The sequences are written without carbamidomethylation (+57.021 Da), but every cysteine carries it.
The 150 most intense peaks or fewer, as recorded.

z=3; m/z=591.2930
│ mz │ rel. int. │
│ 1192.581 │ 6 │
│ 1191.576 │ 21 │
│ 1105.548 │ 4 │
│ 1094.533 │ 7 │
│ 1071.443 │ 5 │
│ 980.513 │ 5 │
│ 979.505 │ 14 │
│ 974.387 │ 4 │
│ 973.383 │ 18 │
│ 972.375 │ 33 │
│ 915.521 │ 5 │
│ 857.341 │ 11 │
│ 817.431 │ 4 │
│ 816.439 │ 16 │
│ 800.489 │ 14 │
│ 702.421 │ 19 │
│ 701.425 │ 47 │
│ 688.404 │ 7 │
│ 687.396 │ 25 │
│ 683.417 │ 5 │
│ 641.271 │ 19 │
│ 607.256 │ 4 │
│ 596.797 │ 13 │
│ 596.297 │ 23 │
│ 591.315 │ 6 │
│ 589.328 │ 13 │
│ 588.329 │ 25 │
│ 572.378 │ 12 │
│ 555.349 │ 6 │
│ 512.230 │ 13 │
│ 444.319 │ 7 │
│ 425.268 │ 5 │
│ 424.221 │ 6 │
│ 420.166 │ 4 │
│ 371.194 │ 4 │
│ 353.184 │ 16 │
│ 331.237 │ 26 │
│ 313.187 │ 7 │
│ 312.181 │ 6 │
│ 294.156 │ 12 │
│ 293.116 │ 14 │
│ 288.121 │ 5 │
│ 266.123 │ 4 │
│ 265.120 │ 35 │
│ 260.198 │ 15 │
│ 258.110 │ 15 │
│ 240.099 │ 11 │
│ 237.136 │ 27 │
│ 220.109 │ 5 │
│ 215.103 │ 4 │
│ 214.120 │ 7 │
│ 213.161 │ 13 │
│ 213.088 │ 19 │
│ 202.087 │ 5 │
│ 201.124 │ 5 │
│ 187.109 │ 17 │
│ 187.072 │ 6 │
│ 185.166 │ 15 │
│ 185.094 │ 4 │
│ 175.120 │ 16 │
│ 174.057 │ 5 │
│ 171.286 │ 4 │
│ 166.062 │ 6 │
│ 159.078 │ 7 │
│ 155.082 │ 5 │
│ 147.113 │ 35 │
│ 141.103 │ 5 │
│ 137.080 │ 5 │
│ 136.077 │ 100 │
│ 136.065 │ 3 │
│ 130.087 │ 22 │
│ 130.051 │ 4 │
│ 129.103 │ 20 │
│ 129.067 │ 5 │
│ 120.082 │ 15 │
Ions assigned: 129.10 = y1-H2O | 130.09 = y1-NH3 | 147.11 = y1 | 237.14 = b2 | 260.20 = y2 | 294.16 = b3 | 313.19 = internal-QIA | 331.24 = y3 | 353.18 = internal-EQI-H2O | 371.19 = internal-EQI | 420.17 = b7-H2O++ | 444.32 = y4 | 512.23 = b4 | 555.35 = y5-NH3 | 572.38 = y5 | 641.27 = b5 | 683.42 = y6-H2O | 701.43 = y6 | 800.49 = y7 | 857.34 = b7 | 915.52 = y8 | 972.38 = b8 | 973.38 = b8 iso1 | 974.39 = b8 iso2 | 1071.44 = b9
Possible identities:
1. VHGW[Dioxidation]ETDDVEQIAIK (0.90)
PTMs: dioxidation on W4
Calculated mass: 1770.8424 Da
Precursor mass error: +8.3 ppm
Intensity explained: 39%
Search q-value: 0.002
Observed mass: 1770.857 Da
Order not shown by the fragments: V1-H2, T6-D7

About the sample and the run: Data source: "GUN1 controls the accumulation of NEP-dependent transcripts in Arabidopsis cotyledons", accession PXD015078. Biological source: Arabidopsis thaliana. Conditions of this sample: strain: Col-0; genotype: wild type; material: seedlings (cotyledons); treatment: lincomycin; time: 6 days after sowing; extract: soluble protein fraction. The peptides result from digestion with trypsin. MS/MS acquired on Q Exactive.